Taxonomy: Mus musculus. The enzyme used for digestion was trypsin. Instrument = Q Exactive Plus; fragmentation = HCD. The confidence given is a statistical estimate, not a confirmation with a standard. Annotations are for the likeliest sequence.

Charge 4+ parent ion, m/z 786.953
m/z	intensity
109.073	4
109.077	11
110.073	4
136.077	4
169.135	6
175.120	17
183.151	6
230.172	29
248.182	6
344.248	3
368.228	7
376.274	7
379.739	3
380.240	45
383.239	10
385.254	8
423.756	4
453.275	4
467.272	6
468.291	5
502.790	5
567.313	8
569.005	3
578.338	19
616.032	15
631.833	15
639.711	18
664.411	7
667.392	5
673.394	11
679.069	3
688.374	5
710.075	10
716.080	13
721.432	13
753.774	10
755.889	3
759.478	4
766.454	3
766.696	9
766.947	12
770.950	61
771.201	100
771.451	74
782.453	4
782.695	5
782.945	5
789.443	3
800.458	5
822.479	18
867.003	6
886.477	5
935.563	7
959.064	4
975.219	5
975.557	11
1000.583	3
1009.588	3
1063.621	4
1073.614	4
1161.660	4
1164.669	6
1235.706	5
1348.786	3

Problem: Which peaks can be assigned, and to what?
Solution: y1 +R (175.12); y3 +PI (385.25); y8 (886.48); b3 +[TMT6plex]-K[TMT6plex]GD (759.48); b3++ (380.24); b4++ +S (423.76); b5++ +S (467.27); b6++ +A (502.79); b7++ +E (567.31); b8++ +E (631.83); b9++ +L (688.37); b10++ +K[TMT6plex] (867.00); b10+++ (578.34); b11+++ +L (616.03); b12++ +A (959.06); b12+++ (639.71); b13++ +T (1009.59); b13+++ (673.39); b14++ +Q (1073.61); b14+++ (716.08); b15+++ +L (753.77); y3-NH3 (368.23); y4-CH4SO (468.29); y6-CH4SO (664.41); y7-CH4SO (721.43); y8-CH4SO (822.48); y9-CH4SO (935.56); y10-CH4SO (1063.62); y11-CH4SO (1164.67); y12-CH4SO (1235.71); y13-CH4SO (1348.79); b13-H2O++ (1000.58); precursor-CH4SO++++ (770.95); precursor-H2O++++ (782.45); precursor-NH3++++ (782.70); intact tag (230.17); precursor-CH4SO++++ iso1 (771.20); precursor-CH4SO++++ iso2 (771.45); precursor-NH3++++ iso1 (782.95)

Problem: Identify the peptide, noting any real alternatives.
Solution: [TMT6plex]-K[TMT6plex]GDSSAEELK[TMT6plex]LATQLTGPVM[Oxidation]PIR (99%)